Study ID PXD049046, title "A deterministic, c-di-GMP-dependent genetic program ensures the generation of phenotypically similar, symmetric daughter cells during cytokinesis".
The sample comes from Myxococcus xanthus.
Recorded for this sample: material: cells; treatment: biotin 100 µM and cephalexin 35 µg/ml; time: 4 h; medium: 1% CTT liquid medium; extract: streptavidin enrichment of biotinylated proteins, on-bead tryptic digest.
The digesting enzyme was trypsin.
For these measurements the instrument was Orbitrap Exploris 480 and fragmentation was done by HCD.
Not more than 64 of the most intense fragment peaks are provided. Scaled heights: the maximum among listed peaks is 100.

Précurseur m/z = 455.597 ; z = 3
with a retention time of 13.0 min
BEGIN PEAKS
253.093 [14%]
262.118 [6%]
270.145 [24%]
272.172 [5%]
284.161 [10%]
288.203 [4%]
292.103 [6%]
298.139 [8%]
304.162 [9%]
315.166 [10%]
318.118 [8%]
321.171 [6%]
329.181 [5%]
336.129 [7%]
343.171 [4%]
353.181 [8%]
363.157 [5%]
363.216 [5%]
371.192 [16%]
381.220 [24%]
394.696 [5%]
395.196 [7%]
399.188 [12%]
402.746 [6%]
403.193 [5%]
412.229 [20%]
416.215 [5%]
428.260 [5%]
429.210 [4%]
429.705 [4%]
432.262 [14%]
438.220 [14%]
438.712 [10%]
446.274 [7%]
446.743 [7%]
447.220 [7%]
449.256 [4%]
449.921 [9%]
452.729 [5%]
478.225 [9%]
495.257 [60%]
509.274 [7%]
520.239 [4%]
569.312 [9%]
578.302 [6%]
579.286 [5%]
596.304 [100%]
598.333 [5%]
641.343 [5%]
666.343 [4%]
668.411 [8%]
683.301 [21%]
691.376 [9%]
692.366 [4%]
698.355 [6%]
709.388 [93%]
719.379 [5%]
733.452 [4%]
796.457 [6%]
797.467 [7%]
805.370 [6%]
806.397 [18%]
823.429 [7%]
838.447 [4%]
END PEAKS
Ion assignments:
y4: 432.262
y5: 569.312
p-17^3: 449.921
b6: 668.411
b7: 796.457
Candidates, best first: {"VREVLAQHGLSR": "90%"}
PTMs: none
Theoretical neutral mass: 1363.7684 Da
Intensity explained: 6%
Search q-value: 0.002
Protein: Phosphoribosylformylglycinamidine synthase (purL, Q1D9V4)
Species: Myxococcus xanthus
Precursor neutral mass: 1363.769 Da
Residues whose order the peaks leave open: V1-A6, G9-R12
Apparently also in the isolation window: SNLTNFSK, charge 2, m/z 455.73; its peaks: b3 315.166, b4 416.215, y4 495.257, y5 596.304, y6 709.388, y7 823.429